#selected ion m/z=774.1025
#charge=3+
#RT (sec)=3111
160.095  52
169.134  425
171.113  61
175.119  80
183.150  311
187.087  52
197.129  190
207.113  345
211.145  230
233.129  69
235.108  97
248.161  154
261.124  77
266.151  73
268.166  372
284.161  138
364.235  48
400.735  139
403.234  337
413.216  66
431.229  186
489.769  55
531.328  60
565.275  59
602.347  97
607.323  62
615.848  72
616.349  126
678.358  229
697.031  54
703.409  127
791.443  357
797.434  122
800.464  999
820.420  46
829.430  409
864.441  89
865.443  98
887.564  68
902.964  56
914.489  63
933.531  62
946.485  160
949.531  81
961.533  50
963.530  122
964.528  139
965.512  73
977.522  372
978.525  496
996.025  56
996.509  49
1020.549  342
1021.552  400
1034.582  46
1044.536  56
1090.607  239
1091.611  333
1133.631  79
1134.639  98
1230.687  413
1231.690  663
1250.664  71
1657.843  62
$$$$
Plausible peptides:
1) IIHDQALWIPLGYPTAAALTR (tentative, 50%)
2) LIHDQALWIPLGYPTAAALTR (tentative, 50%)
The sequence fits with Ile and with Leu.
Observed mass: 2319.286 Da
Peak assignments under the best match: y1 = 175.119 | y5 = 531.328 | y7 = 703.409 | y8 = 800.464 | y8 2+ = 400.735 | y9 = 963.530 | y10 = 1020.549 | y11 = 1133.631 | y12 = 1230.687 | y12 2+ = 615.848 | b3 = 364.235 | b5 = 607.323 | b6 = 678.358 | b7 = 791.443 | b8 = 977.522 | b9 = 1090.607 | a8 = 949.531 | int. PLG = 268.166 | int. PLGY = 431.229 | y9 isotope = 964.528 | y10 isotope = 1021.552 | y11 isotope = 1134.639

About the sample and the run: In terms of species, the sample is from Burkholderia sp. H5.7(2011). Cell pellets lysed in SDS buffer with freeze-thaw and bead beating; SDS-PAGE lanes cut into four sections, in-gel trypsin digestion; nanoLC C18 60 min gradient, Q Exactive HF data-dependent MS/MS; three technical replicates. For digestion, trypsin was used.